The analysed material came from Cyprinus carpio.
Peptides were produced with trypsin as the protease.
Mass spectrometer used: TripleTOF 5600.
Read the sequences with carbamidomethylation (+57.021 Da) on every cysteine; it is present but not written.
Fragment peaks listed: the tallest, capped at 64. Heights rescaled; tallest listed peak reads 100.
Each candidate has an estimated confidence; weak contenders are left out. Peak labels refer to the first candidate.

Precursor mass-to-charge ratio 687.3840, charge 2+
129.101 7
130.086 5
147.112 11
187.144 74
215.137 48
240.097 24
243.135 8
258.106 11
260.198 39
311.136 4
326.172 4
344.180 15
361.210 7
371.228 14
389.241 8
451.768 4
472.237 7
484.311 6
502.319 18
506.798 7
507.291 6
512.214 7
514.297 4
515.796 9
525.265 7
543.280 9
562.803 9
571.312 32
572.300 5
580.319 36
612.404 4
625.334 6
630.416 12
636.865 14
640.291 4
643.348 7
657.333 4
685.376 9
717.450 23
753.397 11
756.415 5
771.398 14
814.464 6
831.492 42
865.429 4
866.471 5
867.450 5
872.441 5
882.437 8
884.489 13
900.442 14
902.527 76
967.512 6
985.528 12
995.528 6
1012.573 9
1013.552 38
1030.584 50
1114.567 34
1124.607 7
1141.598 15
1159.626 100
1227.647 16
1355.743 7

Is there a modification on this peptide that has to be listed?
Negative.

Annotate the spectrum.
- 1159.626: y10
- 902.527: y8
- 187.144: a2
- 1030.584: y9
- 215.137: b2
- 831.492: y7
- 260.198: y2
- 1013.552: y9-NH3
- 580.319: y10++
- 1114.567: b10
- 571.312: y10-H2O++
- 240.097: int EQ-H2O
- 717.450: y6
- 502.319: y4
- 1227.647: b11
- 344.180: b3
- 371.228: y3-H2O
- 636.865: y11++
- 630.416: y5
- 985.528: b9
- 147.112: y1
- 258.106: int EQ
- 515.796: y9++
- 1012.573: y9-H2O
- 543.280: b5
- 389.241: y3
- 243.135: int LE
- 472.237: b4
- 129.101: y1-H2O
- 525.265: b5-H2O
- 506.798: y9-H2O++
- 814.464: y7-NH3
- 484.311: y4-H2O
- 967.512: b9-H2O
- 507.291: y9-NH3++
- 130.086: y1-NH3
- 872.441: b8
- 640.291: b6-NH3
- 326.172: b3-H2O
- 612.404: y5-H2O
- 451.768: y8++

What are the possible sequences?
TLEQANSKLELK
Assignment confidence: almost certain, 99%

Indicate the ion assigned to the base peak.
The ion y10 accounts for m/z 1159.626: the last 10 residues (EQANSKLELK), charge 1+.